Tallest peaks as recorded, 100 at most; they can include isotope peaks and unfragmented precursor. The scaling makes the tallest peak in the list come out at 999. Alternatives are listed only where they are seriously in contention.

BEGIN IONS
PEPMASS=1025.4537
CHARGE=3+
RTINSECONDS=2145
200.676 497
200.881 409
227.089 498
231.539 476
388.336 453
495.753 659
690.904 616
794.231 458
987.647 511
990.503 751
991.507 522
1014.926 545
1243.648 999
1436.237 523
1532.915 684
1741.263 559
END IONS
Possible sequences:
1) TNM[Oxidation]DEFAM[Oxidation]GSSNENSAIGPVPNPYDKTR, about even, 60%
Measured neutral mass: 3073.339 Da
Peak assignments: 990.50 -> y8, 495.75 -> y8(2+), 1243.65 -> y11, 991.51 -> y8 13C

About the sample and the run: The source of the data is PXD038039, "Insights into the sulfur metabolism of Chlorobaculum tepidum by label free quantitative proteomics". This sample is of Chlorobaculum tepidum TLS origin. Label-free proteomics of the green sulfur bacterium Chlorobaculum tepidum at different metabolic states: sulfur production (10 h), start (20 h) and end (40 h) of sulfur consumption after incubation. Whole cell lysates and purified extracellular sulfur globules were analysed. Conditions of this sample: material: extracellular sulfur globules; time: 20 hours post incubation. Protease used: trypsin. The technique used to fragment the peptides was HCD.